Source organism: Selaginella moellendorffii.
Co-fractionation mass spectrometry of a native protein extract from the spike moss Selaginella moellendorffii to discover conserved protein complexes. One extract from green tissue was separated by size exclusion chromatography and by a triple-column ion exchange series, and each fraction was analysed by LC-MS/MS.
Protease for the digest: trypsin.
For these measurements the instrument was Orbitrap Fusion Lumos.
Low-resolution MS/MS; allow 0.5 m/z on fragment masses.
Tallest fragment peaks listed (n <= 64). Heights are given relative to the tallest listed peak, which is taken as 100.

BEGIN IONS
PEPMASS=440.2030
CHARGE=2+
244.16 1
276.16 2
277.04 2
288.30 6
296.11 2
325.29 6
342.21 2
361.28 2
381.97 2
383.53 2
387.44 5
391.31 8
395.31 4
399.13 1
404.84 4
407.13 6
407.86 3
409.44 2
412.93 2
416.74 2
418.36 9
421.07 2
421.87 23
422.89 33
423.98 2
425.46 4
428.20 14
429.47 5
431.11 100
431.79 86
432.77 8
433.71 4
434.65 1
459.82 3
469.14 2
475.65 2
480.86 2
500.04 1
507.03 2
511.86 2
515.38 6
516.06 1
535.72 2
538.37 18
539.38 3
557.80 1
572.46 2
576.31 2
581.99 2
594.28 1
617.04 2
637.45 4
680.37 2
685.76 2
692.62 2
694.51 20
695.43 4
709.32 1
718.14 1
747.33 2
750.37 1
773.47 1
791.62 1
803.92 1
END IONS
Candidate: ANGVM[+15.9949]SER
Estimated confidence: 0.99
Mods: oxidation on M5
Calculated monoisotopic mass: 878.3916 Da
Precursor mass error: -0.2 ppm
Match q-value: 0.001
From protein: ATP synthase subunit alpha (atp1, F2YIA2)
Location: 192-199
Protein's organism: Selaginella moellendorffii
Precursor neutral mass: 878.391 Da
Residues whose order the peaks leave open: S6-R8
Matched peaks:
391.31	y3
538.37	y4
637.45	y5
694.51	y6
404.84	y7^2
342.21	b4
325.29	b4-17
431.11	p-18^2
539.38	y4 iso1
695.43	y6 iso1